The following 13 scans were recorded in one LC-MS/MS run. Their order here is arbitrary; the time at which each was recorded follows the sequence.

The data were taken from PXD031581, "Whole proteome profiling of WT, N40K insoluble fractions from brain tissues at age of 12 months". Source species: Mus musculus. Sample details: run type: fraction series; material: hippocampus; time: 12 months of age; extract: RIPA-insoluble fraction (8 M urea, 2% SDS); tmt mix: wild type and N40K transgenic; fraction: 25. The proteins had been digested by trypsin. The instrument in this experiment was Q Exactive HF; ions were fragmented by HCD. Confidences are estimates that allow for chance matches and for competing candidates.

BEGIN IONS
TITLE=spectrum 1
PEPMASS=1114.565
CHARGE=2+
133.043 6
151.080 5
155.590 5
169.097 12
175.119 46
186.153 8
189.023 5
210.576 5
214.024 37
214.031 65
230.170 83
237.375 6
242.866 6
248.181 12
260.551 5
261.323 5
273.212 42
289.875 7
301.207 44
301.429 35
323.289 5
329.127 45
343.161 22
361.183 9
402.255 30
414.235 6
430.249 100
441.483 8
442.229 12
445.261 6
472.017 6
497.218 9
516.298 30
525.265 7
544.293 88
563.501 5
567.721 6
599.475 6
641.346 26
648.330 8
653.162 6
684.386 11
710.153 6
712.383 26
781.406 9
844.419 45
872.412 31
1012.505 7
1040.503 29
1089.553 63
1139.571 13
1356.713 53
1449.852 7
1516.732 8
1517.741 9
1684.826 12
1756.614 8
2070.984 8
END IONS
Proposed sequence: [TMT6plex]-AENPAC[Carbamidomethyl]PAVPSSAVTVSGER (0.99)
Peak annotations: imm. C(cam) at 133.043, internal-PA at 169.097, y1 at 175.119, cleaved tag at 230.170, a1 at 273.212, b1 at 301.207, internal-PAC[Carbamidomethyl] at 329.127, internal-PSSA at 343.161, y3 at 361.183, a2 at 402.255, b2 at 430.249, internal-PSSAV at 442.229, internal-PAC[Carbamidomethyl]PA at 497.218, a3 at 516.298, b3 at 544.293, b4 at 641.346, y6 at 648.330, a5 at 684.386, b5 at 712.383, a6 at 844.419, b6 at 872.412, a8 at 1012.505, b8 at 1040.503, y11 at 1089.553, b9 at 1139.571, y14 at 1356.713, y15 at 1516.732, y15 iso1 at 1517.741, y17 at 1684.826
Recorded at 46.5 min

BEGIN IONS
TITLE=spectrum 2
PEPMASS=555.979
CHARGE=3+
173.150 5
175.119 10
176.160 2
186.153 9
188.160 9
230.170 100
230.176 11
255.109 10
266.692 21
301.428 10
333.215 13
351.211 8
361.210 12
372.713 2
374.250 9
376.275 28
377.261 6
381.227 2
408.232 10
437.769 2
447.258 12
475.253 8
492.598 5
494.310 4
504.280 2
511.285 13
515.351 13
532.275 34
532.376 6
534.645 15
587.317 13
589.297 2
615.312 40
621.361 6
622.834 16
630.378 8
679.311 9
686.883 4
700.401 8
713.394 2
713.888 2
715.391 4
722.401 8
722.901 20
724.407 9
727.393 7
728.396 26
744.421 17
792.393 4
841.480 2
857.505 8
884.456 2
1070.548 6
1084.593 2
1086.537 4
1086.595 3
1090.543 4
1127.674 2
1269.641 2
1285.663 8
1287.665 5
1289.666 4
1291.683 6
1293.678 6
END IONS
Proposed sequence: [TMT6plex]-MNGM[Oxidation]LLNDRK[TMT6plex] (0.99)
Peak annotations: cleaved tag at 230.170, y2^2 at 266.692, a1 at 333.215, b1 at 361.210, y4-NH3^2 at 372.713, y1 at 376.275, y4^2 at 381.227, y5^2 at 437.769, a2 at 447.258, b2 at 475.253, y6^2 at 494.310, a3 at 504.280, y2-NH3 at 515.351, b3 at 532.275, y2 at 532.376, prec-CH4SO^3 at 534.645, b4-CH4SO at 615.312, y3-NH3 at 630.378, b4 at 679.311, b5-CH4SO at 728.396, y4-NH3 at 744.421, b5 at 792.393, b6-CH4SO at 841.480, y5-NH3 at 857.505, b8-CH4SO at 1070.548, y8-CH4SO at 1127.674
Recorded at 38.7 min

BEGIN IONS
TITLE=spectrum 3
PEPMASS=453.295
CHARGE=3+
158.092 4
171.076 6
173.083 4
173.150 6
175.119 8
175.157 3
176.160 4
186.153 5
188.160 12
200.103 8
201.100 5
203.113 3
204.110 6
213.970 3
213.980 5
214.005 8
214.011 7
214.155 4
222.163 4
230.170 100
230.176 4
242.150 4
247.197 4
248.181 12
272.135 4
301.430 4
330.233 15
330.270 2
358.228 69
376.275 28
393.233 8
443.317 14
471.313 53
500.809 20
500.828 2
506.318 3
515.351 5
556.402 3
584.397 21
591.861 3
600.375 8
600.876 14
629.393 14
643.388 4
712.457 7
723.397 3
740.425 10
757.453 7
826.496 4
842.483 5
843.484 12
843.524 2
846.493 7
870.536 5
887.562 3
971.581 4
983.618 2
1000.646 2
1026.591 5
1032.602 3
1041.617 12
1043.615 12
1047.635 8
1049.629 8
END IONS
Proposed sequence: [TMT6plex]-QILQNRK[TMT6plex] (0.99)
Peak annotations: cleaved tag at 230.170, a1 at 330.233, b1 at 358.228, y1 at 376.275, a2 at 443.317, b2 at 471.313, y6^2 at 500.828, y2-NH3 at 515.351, a3 at 556.402, b3 at 584.397, y3-NH3 at 629.393, b4 at 712.457, y4-NH3 at 757.453, b5 at 826.496, y5-NH3 at 870.536, y5 at 887.562, y6-NH3 at 983.618, y6 at 1000.646
Recorded at 26.5 min

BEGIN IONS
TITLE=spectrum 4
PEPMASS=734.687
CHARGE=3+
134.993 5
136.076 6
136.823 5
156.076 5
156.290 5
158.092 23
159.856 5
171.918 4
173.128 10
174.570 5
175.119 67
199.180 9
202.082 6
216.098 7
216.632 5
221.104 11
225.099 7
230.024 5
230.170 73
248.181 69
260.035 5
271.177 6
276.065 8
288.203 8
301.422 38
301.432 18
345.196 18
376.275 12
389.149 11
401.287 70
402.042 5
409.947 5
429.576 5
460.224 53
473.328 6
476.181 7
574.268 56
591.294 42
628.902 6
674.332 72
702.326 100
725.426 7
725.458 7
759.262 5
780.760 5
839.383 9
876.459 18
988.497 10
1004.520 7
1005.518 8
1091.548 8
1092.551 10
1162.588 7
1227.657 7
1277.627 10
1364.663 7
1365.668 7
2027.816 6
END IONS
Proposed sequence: [TMT6plex]-DDNQHSNASQSLC[Carbamidomethyl]DIIR (0.99)
Peak annotations: y1-NH3 at 158.092, y1 at 175.119, internal-SN at 202.082, internal-SQ at 216.098, internal-HS at 225.099, cleaved tag at 230.170, y2-NH3 at 271.177, internal-C[Carbamidomethyl]D at 276.065, y2 at 288.203, b1 at 345.196, internal-LC[Carbamidomethyl]D at 389.149, y3 at 401.287, b2 at 460.224, internal-SLC[Carbamidomethyl]D at 476.181, b3 at 574.268, a4 at 674.332, b4 at 702.326, b5 at 839.383, y7 at 876.459, y8 at 1004.520, y8 iso1 at 1005.518, y9 at 1091.548, y9 iso1 at 1092.551, y10 at 1162.588
Recorded at 47.0 min

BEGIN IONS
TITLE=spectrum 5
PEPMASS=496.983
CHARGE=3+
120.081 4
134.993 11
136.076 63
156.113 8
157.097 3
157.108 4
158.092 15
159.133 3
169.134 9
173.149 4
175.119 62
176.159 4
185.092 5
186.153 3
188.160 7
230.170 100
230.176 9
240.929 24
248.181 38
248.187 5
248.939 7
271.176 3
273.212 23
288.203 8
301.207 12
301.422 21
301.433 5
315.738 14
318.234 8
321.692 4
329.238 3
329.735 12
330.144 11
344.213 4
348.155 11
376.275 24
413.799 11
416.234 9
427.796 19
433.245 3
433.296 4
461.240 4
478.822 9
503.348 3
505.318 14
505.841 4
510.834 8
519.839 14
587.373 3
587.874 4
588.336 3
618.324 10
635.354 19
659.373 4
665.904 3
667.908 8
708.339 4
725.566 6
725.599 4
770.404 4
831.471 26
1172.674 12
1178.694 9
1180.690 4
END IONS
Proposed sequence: [TMT6plex]-AK[TMT6plex]PVPSYIR (0.99)
Peak annotations: imm. Y at 136.076, y1-H2O at 157.108, y1-NH3 at 158.092, y1 at 175.119, cleaved tag at 230.170, y2-NH3 at 271.176, a1 at 273.212, y2 at 288.203, b1 at 301.207, b2^2 at 329.735, internal-PSY-H2O at 330.144, internal-PSY at 348.155, b4^2 at 427.796, internal-PSYI at 461.240, b6-H2O^2 at 510.834, b6^2 at 519.839, y5-NH3 at 618.324, y5 at 635.354, y7 at 831.471
Recorded at 39.3 min

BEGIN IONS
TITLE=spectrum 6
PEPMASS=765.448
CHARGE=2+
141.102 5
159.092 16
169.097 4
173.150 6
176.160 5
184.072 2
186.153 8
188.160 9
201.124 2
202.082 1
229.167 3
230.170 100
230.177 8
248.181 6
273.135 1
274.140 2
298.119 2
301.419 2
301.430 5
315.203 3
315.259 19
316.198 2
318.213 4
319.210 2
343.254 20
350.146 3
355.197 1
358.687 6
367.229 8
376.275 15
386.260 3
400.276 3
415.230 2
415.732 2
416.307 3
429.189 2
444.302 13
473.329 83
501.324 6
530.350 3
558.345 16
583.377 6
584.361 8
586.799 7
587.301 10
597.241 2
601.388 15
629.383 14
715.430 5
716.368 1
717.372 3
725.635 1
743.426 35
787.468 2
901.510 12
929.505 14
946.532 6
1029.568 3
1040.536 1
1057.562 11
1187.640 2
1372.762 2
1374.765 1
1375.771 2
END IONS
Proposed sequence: [TMT6plex]-LTGGANWQPK[TMT6plex] (0.99)
Peak annotations: imm. W at 159.092, cleaved tag at 230.170, a1 at 315.259, b1 at 343.254, y1 at 376.275, a2 at 416.307, internal-NWQ at 429.189, b2 at 444.302, y2 at 473.329, b3 at 501.324, a4 at 530.350, b4 at 558.345, y3-H2O at 583.377, y3-NH3 at 584.361, y3 at 601.388, b5 at 629.383, a6 at 715.430, b6 at 743.426, y4 at 787.468, y5 at 901.510, b7 at 929.505, y7 at 1029.568, b8-NH3 at 1040.536, b8 at 1057.562, y9 at 1187.640
Recorded at 53.1 min

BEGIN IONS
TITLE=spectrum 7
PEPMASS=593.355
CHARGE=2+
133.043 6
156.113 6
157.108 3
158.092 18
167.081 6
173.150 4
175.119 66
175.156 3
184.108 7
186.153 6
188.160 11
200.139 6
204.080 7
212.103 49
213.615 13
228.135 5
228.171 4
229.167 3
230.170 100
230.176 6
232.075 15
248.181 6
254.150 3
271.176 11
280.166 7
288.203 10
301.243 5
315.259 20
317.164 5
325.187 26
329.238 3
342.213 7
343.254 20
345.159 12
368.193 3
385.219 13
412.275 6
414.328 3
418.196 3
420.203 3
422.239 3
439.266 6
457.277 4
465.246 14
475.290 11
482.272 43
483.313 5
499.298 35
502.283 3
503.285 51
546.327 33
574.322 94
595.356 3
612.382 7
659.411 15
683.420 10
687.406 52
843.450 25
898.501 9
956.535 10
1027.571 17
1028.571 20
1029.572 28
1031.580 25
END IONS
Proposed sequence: [TMT6plex]-LC[Carbamidomethyl]AIPNLR (0.99)
Peak annotations: imm. C(cam) at 133.043, y1-H2O at 157.108, y1-NH3 at 158.092, y1 at 175.119, internal-PN-CO at 184.108, internal-NL-CO at 200.139, internal-C[Carbamidomethyl]A-CO at 204.080, internal-PN at 212.103, internal-NL at 228.135, cleaved tag at 230.170, internal-C[Carbamidomethyl]A at 232.075, y2-NH3 at 271.176, y2 at 288.203, a1 at 315.259, internal-IPN at 325.187, y6^2 at 342.213, b1 at 343.254, internal-C[Carbamidomethyl]AI at 345.159, y3-NH3 at 385.219, a2 at 475.290, y4-NH3 at 482.272, y4 at 499.298, b2 at 503.285, a3 at 546.327, b3 at 574.322, y5-NH3 at 595.356, y5 at 612.382, a4 at 659.411, y6 at 683.420, b4 at 687.406, y7 at 843.450, b6 at 898.501
Recorded at 65.5 min

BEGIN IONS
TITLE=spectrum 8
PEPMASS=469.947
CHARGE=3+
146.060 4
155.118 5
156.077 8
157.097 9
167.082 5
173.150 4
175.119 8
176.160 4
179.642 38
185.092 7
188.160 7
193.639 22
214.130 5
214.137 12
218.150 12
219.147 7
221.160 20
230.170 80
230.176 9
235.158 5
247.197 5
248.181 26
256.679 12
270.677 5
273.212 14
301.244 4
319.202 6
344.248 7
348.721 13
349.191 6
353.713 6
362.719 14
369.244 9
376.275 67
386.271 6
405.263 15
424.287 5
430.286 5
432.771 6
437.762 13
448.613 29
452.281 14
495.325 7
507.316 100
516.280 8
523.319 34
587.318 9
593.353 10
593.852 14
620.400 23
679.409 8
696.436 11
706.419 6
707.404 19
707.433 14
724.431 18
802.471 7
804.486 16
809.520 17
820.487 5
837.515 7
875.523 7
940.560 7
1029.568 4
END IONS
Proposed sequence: [TMT6plex]-RM[Oxidation]APSIMK[TMT6plex] (0.99)
Peak annotations: b1^2 at 193.639, cleaved tag at 230.170, y1 at 376.275, b1 at 386.271, prec-CH4SO^3 at 448.613, y2 at 507.316, b2-NH3 at 516.280, b3-NH3 at 587.318, y3 at 620.400, y4 at 707.433, b5-CH4SO at 724.431, y5 at 804.486, b6-CH4SO at 837.515, y6 at 875.523
Recorded at 30.1 min

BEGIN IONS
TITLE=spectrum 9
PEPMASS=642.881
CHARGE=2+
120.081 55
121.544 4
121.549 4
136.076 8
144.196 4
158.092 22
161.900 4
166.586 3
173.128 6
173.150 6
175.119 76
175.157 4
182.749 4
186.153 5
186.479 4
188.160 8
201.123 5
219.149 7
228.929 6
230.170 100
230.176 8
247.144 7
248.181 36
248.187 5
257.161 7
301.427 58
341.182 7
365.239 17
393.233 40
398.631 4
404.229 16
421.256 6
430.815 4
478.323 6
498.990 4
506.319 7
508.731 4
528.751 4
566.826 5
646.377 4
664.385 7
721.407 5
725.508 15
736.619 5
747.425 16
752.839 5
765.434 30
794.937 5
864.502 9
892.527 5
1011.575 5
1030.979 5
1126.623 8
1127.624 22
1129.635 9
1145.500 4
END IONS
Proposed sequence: [TMT6plex]-YIGTTVFVR (0.99)
Peak annotations: imm. F at 120.081, imm. Y at 136.076, y1-NH3 at 158.092, internal-TV-CO at 173.128, y1 at 175.119, internal-TV at 201.123, internal-VF-CO at 219.149, cleaved tag at 230.170, internal-VF at 247.144, y2-NH3 at 257.161, a1 at 365.239, b1 at 393.233, y3-NH3 at 404.229, y3 at 421.256, a2 at 478.323, b2 at 506.319, b4-H2O at 646.377, b4 at 664.385, b5-H2O at 747.425, b5 at 765.434, b6 at 864.502, y8 at 892.527, b7 at 1011.575
Recorded at 67.4 min

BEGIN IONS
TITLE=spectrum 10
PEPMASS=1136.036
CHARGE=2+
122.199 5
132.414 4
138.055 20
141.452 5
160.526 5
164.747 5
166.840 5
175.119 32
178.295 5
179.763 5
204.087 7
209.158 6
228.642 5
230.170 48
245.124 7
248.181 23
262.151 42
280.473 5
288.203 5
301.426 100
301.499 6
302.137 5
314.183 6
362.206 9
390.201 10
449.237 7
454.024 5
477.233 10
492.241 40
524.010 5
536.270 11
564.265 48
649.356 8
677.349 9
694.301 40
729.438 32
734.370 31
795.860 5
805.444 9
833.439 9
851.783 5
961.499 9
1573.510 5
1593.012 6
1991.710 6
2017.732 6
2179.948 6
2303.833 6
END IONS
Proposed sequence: [TMT6plex]-C[Carbamidomethyl]SSIGVQVETATDSDTESR (0.99)
Peak annotations: y1 at 175.119, cleaved tag at 230.170, y2-NH3 at 245.124, y2 at 262.151, internal-ETA at 302.137, a1 at 362.206, b1 at 390.201, a2 at 449.237, b2 at 477.233, y4 at 492.241, a3 at 536.270, b3 at 564.265, a4 at 649.356, b4 at 677.349, y6 at 694.301, b5 at 734.370, a6 at 805.444, b6 at 833.439, b7 at 961.499
Recorded at 43.6 min

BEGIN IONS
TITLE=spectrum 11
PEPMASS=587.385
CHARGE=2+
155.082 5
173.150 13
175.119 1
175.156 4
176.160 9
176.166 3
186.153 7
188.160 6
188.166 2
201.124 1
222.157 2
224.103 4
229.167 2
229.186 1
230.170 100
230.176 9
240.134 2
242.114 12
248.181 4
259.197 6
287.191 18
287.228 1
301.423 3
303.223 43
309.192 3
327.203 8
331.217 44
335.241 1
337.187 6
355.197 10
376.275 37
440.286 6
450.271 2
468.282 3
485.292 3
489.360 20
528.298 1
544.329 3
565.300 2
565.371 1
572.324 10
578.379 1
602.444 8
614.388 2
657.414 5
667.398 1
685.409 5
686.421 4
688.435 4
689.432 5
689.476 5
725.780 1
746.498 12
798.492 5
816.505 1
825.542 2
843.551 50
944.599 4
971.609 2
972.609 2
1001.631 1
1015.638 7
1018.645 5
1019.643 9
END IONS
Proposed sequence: [TMT6plex]-TPGSLLK[TMT6plex] (0.99)
Peak annotations: internal-PG at 155.082, internal-SL at 201.124, internal-PGS-H2O at 224.103, cleaved tag at 230.170, internal-PGS at 242.114, a1 at 303.223, b1 at 331.217, internal-PGSL at 355.197, y1 at 376.275, internal-PGSLL at 468.282, b3 at 485.292, y2 at 489.360, a4 at 544.329, b4 at 572.324, prec-H2O^2 at 578.379, y3 at 602.444, a5 at 657.414, b5-H2O at 667.398, b5 at 685.409, y4 at 689.476, y5 at 746.498, b6 at 798.492, y6-H2O at 825.542, y6 at 843.551
Recorded at 49.5 min

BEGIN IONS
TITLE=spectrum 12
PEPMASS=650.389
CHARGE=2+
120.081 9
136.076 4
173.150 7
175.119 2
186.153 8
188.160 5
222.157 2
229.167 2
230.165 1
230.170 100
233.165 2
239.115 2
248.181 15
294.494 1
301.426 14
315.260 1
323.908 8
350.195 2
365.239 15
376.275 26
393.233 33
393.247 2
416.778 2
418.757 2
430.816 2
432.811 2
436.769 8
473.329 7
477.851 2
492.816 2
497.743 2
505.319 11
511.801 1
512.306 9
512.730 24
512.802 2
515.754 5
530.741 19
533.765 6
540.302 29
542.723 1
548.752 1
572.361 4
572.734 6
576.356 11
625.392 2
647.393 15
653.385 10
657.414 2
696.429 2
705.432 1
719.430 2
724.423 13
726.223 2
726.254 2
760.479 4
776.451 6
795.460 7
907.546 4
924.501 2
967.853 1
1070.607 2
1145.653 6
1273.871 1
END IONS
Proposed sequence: [TMT6plex]-YFIAAEK[TMT6plex] (0.99)
Peak annotations: imm. F at 120.081, imm. Y at 136.076, cleaved tag at 230.170, a1 at 365.239, y1 at 376.275, b1 at 393.233, y2 at 505.319, a2 at 512.306, b2 at 540.302, y3 at 576.356, a3 at 625.392, y4 at 647.393, b3 at 653.385, a4 at 696.429, b4 at 724.423, y5 at 760.479, b5 at 795.460, y6 at 907.546, b6 at 924.501
Likely interfering peptide: [TMT6plex]-TLQFGHM[Oxidation]SVTVEK[TMT6plex], 3+, precursor 651.03. Ions: b3 at 572.361, y4 at 705.432, b4 at 719.430, b5 at 776.451
Recorded at 60.3 min

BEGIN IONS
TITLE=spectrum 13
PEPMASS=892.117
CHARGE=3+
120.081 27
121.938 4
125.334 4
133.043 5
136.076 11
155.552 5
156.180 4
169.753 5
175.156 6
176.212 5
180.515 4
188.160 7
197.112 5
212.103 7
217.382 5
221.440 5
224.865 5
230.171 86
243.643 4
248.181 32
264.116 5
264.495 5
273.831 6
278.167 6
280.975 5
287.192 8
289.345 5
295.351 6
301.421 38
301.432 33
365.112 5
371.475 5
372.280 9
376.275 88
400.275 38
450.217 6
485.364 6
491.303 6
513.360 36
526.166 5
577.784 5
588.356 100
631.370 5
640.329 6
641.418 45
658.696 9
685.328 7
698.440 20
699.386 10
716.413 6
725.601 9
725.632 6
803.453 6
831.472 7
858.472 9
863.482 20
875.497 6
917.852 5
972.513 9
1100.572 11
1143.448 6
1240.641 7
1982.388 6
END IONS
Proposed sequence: [TMT6plex]-GILQGC[Carbamidomethyl]NQM[Oxidation]C[Carbamidomethyl]AGYLFQPDK[TMT6plex] (0.99)
Peak annotations: imm. F at 120.081, imm. C(cam) at 133.043, imm. Y at 136.076, cleaved tag at 230.171, b1 at 287.192, a2 at 372.280, y1 at 376.275, b2 at 400.275, a3 at 485.364, y2 at 491.303, b3 at 513.360, y3 at 588.356, b4 at 641.418, b5 at 698.440, y4-NH3 at 699.386, y4 at 716.413, b6 at 858.472, y5 at 863.482, b7 at 972.513, b8 at 1100.572
Recorded at 72.6 min